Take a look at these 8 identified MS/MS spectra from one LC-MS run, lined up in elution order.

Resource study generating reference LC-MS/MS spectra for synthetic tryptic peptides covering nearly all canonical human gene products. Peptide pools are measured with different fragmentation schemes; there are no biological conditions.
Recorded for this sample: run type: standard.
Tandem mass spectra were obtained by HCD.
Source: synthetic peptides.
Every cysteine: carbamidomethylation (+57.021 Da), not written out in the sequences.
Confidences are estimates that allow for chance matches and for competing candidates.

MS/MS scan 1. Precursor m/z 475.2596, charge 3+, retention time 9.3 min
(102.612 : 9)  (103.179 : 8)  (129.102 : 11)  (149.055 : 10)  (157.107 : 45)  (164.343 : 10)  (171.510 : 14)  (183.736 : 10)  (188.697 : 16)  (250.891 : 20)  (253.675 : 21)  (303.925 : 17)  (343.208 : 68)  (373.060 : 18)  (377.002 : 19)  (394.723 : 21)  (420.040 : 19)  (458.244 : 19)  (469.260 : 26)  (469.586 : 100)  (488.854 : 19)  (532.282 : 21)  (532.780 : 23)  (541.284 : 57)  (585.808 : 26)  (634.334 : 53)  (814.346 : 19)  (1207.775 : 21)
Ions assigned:
343.208  y3
585.808  y11++
634.334  y12++
541.284  b10++
157.107  y1-H2O
532.282  b10-H2O++
469.260  parent-H2O+++
469.586  parent-NH3+++
532.780  b10-H2O++ M+1
Best candidate: RPPPPRAGHDAPR, probability 90%
Residues whose order the peaks leave open: P3-D10, A11-R13

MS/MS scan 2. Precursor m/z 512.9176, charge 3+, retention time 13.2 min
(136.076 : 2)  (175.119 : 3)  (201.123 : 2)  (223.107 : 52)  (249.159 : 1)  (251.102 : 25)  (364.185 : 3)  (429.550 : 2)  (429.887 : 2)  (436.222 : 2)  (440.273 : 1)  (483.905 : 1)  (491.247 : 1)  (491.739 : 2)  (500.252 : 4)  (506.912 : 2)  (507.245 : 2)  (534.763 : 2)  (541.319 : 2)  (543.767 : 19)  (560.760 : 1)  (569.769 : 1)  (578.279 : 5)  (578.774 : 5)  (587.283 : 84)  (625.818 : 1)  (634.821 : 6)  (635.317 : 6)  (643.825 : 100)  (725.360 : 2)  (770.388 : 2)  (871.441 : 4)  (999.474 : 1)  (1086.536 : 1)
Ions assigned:
175.119  y1
440.273  y3
541.319  y4
770.388  y6
871.441  y7
436.222  y7++
500.252  y8++
1086.536  y9
543.767  y9++
587.283  y10++
643.825  y11++
429.550  y11+++
725.360  y12++
483.905  y12+++
251.102  b2
364.185  b3
491.247  y8-H2O++
491.739  y8-NH3++
534.763  y9-H2O++
578.279  y10-H2O++
578.774  y10-NH3++
634.821  y11-H2O++
635.317  y11-NH3++
223.107  a2
506.912  parent-H2O+++
507.245  parent-NH3+++
201.123  IS internal
136.076  immonium Y
429.887  y11+++ M+1
Best candidate: SYISSQTNDTHKR, probability 99%
Residues whose order the peaks leave open: N8-D9, H11-K12

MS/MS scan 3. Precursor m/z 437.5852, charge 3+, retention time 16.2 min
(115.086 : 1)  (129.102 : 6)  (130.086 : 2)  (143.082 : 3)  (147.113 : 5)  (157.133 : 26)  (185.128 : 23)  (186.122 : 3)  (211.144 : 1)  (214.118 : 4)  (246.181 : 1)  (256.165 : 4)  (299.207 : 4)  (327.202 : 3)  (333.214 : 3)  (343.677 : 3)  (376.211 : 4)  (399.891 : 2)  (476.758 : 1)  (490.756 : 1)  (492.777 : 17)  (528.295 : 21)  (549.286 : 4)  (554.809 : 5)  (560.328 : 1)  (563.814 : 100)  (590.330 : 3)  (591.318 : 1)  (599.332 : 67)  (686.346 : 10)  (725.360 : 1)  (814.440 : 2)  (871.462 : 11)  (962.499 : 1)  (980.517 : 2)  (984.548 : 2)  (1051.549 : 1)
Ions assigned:
147.113  y1
246.181  y2
333.214  y3
549.286  y5
686.346  y6
343.677  y6++
814.440  y7
871.462  y8
984.548  y9
492.777  y9++
528.295  y10++
563.814  y11++
376.211  y11+++
599.332  y12++
399.891  y12+++
185.128  b2
256.165  b3
327.202  b4
129.102  y1-H2O
130.086  y1-NH3
554.809  y11-H2O++
590.330  y12-H2O++
157.133  a2
299.207  a4
115.086  AA-CO internal
143.082  AA internal
186.122  GK internal
214.118  AAA internal
Best candidate: LAAAIGKHSESVK, probability 99%
Residues whose order the peaks leave open: S9-E10

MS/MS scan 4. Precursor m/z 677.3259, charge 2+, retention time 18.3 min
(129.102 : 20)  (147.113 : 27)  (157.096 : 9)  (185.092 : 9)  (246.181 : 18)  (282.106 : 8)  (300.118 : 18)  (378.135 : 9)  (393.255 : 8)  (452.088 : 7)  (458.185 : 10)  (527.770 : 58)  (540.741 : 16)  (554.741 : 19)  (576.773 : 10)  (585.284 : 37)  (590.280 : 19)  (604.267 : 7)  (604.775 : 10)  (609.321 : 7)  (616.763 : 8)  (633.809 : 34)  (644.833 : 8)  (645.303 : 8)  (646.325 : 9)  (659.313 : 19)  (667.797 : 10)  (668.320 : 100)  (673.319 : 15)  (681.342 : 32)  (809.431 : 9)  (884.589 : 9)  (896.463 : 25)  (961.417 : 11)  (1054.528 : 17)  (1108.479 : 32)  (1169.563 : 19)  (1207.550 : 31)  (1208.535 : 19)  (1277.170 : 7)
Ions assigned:
147.113  y1
246.181  y2
393.255  y3
681.342  y6
809.431  y7
896.463  y8
1054.528  y10
527.770  y10++
1169.563  y11
585.284  y11++
633.809  y12++
185.092  b2
300.118  b3
458.185  b5
673.319  b7
961.417  b10
1108.479  b11
554.741  b11++
1207.550  b12
604.267  b12++
129.102  y1-H2O
576.773  y11-NH3++
282.106  b3-H2O
157.096  a2
668.320  parent-H2O++
Best candidate: SPDGTSKGCAFVK, probability 99%
Residues whose order the peaks leave open: G4-T5, G8-A10

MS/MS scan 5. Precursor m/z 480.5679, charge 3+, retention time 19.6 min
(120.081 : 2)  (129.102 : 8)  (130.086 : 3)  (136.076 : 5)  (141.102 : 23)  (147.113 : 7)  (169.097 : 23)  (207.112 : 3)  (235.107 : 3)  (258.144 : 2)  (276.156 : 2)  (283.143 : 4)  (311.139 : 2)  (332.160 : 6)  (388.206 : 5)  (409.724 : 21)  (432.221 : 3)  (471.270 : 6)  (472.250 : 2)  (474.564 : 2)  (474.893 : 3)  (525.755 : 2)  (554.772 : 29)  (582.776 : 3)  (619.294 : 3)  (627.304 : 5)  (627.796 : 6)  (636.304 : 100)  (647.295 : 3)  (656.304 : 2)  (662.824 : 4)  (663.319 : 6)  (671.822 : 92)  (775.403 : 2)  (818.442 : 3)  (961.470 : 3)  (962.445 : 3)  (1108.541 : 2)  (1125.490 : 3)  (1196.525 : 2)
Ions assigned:
147.113  y1
276.156  y2
775.403  y6
388.206  y6++
961.470  y8
1108.541  y9
554.772  y9++
636.304  y10++
671.822  y11++
169.097  b2
332.160  b3
525.755  b9++
582.776  b10++
647.295  b11++
129.102  y1-H2O
130.086  y1-NH3
258.144  y2-H2O
627.304  y10-H2O++
627.796  y10-NH3++
141.102  a2
474.564  parent-H2O+++
474.893  parent-NH3+++
207.112  AY-CO internal
235.107  AY internal
283.143  YF-CO internal
311.139  YF internal
120.081  immonium F
136.076  immonium Y
Best candidate: PAYFADRTQNEK, probability 99%
Residues whose order the peaks leave open: A5-D6, R7-Q9

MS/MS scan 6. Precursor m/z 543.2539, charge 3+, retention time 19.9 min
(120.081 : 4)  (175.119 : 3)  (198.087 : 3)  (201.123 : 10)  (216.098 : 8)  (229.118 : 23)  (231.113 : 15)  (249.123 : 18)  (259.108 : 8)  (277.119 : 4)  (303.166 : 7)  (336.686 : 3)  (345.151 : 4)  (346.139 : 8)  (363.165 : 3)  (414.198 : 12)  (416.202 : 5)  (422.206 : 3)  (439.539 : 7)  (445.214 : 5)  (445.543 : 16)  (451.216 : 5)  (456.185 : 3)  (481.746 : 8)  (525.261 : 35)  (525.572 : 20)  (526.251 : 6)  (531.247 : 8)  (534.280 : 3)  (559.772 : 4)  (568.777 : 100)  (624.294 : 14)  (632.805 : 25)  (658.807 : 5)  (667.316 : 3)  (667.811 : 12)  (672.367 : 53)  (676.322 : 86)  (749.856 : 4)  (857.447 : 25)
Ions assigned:
175.119  y1
481.746  y7++
525.261  y8++
568.777  y9++
632.805  y10++
422.206  y10+++
676.322  y11++
451.216  y11+++
749.856  y12++
277.119  b2
559.772  y9-H2O++
624.294  y10-NH3++
667.316  y11-H2O++
667.811  y11-NH3++
259.108  b2-H2O
346.139  b3-H2O
249.123  a2
198.087  SQ-H2O internal
216.098  SQ internal
363.165  FSQ internal
120.081  immonium F
Best candidate: EFSQSSCLQTRER, probability 99%
Residues whose order the peaks leave open: C7-E12

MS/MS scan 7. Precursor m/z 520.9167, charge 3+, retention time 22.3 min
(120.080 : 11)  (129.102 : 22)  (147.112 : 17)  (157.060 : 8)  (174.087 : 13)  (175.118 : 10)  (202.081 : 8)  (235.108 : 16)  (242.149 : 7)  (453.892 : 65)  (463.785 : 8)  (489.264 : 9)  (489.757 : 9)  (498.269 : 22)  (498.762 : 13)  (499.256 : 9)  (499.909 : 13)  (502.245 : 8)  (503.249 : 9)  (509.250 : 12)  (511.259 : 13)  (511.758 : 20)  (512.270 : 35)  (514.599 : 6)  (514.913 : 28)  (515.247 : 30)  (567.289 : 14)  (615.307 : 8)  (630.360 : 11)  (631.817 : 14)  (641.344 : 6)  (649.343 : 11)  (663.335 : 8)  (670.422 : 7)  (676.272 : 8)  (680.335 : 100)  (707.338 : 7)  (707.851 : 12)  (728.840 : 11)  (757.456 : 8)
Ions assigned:
175.118  y1
567.289  y9++
631.817  y10++
680.335  y11++
453.892  y11+++
202.081  b2
174.087  a2
514.913  parent-H2O+++
515.247  parent-NH3+++
Best candidate: NSPEARLCVAQCR, probability 90%
Residues whose order the peaks leave open: N1-S2, A5-C12

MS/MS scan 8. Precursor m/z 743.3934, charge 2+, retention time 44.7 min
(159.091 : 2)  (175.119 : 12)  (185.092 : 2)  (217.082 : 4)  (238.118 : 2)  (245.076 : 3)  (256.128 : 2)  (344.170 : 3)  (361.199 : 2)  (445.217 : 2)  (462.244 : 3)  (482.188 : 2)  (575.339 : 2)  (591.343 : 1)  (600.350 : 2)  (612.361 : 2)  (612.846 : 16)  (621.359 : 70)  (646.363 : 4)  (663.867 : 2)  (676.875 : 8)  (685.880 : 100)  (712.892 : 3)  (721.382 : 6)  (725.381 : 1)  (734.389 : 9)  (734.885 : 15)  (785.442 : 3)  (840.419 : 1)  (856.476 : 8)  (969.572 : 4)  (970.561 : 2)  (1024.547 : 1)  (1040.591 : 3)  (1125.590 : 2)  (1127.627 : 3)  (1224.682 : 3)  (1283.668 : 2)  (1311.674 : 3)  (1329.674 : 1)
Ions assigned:
175.119  y1
361.199  y2
462.244  y3
646.363  y5
621.359  y11++
685.880  y12++
245.076  b2
840.419  b8
1024.547  b10
1125.590  b11
1311.674  b12
344.170  y2-NH3
445.217  y3-NH3
785.442  y6-NH3
856.476  y7-NH3
969.572  y8-NH3
1040.591  y9-NH3
1127.627  y10-NH3
1224.682  y11-NH3
612.361  y11-H2O++
612.846  y11-NH3++
676.875  y12-H2O++
482.188  b5-H2O
217.082  a2
1283.668  a12
734.389  parent-H2O++
734.885  parent-NH3++
185.092  PS internal
238.118  PSA-H2O internal
256.128  PSA internal
159.091  immonium W
Best candidate: DEPSALARALTWR, probability 99%
Residues whose order the peaks leave open: P3-R8, A9-L10